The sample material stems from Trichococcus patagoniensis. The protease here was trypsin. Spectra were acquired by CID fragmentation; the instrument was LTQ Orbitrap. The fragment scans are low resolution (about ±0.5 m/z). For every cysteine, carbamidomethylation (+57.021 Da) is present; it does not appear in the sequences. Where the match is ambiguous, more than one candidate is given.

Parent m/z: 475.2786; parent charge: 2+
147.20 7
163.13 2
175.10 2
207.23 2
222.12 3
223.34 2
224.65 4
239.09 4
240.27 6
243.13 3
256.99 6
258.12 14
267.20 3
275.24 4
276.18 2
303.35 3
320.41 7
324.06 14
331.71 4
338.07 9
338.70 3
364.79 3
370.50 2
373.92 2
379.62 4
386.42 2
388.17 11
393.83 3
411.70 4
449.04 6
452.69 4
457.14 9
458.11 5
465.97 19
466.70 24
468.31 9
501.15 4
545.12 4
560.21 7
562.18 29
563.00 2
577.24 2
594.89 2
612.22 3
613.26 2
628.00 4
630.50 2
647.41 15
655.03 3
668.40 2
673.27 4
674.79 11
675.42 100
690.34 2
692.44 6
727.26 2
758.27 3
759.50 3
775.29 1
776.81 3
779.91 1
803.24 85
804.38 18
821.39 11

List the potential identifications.
YRELIQK - 99%

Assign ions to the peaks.
147.20: y1
258.12: y2-NH3
275.24: y2
388.17: y3
562.18: b4
563.00: b4 iso1
630.50: y5
647.41: a5
675.42: b5
803.24: b6
804.38: b6 iso1